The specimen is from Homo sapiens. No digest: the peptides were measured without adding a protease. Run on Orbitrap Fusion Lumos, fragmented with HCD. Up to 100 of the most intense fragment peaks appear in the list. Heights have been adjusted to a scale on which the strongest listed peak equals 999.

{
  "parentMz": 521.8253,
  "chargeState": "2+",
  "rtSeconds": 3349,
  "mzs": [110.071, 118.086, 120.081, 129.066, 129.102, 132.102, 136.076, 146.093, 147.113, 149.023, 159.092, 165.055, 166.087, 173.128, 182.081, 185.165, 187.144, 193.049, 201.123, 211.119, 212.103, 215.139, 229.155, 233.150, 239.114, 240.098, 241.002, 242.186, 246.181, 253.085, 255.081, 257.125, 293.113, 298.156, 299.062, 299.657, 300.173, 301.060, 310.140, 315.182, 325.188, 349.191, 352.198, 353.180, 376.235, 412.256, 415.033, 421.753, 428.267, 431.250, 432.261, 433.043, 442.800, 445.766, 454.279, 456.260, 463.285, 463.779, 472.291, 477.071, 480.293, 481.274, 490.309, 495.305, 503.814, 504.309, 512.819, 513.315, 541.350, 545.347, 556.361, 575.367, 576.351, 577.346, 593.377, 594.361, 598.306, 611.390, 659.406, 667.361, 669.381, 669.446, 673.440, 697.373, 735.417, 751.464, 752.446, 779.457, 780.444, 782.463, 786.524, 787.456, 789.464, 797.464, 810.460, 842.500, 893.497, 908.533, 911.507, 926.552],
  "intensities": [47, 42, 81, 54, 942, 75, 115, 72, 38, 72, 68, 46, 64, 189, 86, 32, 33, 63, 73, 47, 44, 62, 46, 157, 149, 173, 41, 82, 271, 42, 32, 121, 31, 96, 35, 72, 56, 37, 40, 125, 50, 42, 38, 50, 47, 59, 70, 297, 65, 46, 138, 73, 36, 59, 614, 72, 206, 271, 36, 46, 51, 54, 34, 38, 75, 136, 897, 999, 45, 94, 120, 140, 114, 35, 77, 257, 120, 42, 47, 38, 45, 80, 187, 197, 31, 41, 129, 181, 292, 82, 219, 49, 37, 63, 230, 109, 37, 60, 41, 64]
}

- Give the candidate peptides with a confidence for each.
  QQIKLWKV [99%]

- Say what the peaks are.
  513.315 → p-NH3++
512.819 → p-H2O++
454.279 → b7-H2O++
780.444 → b6-NH3
246.181 → y2
594.361 → b5-NH3
786.524 → y6
463.285 → b7++
673.440 → y5
779.457 → b6-H2O
240.098 → b2-NH3
239.114 → b2-H2O
432.261 → y3
315.182 → internal WK
257.125 → b2
556.361 → internal KLWK
545.347 → y4
242.186 → internal IK
593.377 → b5-H2O
159.092 → immonium W
428.267 → internal KLW
797.464 → b6
908.533 → b7-NH3
300.173 → internal LW
481.274 → b4-NH3
480.293 → b4-H2O
353.180 → b3-NH3
229.155 → y2-NH3
541.350 → internal IKLW
118.086 → y1
611.390 → b5
352.198 → b3-H2O
Likely also present: RVNNNVLTI, 2+, precursor 521.80. Ions: y1 132.102, y2 233.150, b5 598.306, b6 697.373, b7 810.460, b8 911.507